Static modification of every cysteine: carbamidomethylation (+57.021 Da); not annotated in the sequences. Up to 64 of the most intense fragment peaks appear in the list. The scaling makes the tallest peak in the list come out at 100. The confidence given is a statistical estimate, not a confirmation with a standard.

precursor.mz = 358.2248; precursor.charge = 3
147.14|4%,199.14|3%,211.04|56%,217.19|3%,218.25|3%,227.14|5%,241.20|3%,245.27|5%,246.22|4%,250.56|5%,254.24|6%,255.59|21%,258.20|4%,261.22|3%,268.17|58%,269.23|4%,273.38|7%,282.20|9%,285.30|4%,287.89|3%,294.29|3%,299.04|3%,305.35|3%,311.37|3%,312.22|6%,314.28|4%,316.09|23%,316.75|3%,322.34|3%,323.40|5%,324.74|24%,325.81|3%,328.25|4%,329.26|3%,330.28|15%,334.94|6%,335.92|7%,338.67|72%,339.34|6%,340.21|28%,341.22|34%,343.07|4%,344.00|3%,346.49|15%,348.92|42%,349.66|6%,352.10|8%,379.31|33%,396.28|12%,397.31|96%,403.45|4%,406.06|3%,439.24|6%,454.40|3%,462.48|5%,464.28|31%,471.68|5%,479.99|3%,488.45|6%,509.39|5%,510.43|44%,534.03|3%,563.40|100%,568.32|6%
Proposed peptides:
1. VHINVIEIK(+8): 0.85
Mods: a heavy SILAC label on K9 | Elemental formula: C43[13C]6H85N11[15N]2O13 | Error: -0.6 ppm | Bond coverage: 4 of 8 | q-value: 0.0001 | Protein: Small ribosomal subunit protein uS3 (rpsC, A6QJ86) | Species: Staphylococcus aureus | Order not shown by the fragments: V1-N4, I8-K9
Fragment matches: 268.17 = y2 | 397.31 = y3 | 510.43 = y4 | 255.59 = y4(2+) | 464.28 = b4 | 563.40 = b5 | 282.20 = b5(2+) | 338.67 = b6(2+)

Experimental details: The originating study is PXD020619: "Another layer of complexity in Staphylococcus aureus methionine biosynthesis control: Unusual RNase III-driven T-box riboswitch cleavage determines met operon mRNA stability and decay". Organism: Staphylococcus aureus subsp. aureus str. Newman. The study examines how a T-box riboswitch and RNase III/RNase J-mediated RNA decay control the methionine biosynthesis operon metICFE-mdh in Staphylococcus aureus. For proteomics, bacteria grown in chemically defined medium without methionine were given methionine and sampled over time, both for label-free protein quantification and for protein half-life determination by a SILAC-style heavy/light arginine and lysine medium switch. The proteins were cleaved with trypsin. How were the ions fragmented? By CID. Fragment m/z values are accurate only to about 0.5.